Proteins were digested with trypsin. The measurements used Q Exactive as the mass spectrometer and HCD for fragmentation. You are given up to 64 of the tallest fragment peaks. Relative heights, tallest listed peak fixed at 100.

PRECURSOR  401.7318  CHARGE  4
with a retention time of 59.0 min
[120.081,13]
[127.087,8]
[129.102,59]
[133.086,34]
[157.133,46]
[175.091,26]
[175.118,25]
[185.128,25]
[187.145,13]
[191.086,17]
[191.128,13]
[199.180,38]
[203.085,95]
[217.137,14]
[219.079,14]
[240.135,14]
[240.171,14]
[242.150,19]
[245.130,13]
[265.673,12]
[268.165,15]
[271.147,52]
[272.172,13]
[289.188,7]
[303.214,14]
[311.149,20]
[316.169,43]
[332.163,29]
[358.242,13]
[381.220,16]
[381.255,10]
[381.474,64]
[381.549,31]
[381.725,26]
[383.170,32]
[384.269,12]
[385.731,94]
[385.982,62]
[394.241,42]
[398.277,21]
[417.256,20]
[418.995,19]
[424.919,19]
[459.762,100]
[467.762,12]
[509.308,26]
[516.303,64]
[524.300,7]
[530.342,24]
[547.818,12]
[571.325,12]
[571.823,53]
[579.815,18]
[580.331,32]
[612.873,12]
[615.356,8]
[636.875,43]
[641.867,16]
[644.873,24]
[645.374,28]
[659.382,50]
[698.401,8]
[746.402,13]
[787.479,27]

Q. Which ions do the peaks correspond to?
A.
m/z 175.12: y1 +R
m/z 303.21: y2 +K
m/z 417.26: y3 +N
m/z 530.34: y4 +L
m/z 265.67: y4 2+
m/z 659.38: y5 +E
m/z 787.48: y6 +K
m/z 394.24: y6 2+
m/z 459.76: y7 2+ +M
m/z 516.30: y8 2+ +I
m/z 580.33: y9 2+ +Q
m/z 636.88: y10 2+ +L
m/z 424.92: y10 3+
m/z 219.08: b2 +M[Oxidation]A
m/z 332.16: b3 +I
m/z 385.73: y6-NH3 2+
m/z 571.33: y9-H2O 2+
m/z 571.82: y9-NH3 2+
m/z 268.17: b3-CH4SO
m/z 509.31: b5-CH4SO
m/z 191.09: a2

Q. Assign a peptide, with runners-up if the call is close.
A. M[Oxidation]AILQIMKELNKR, 0.95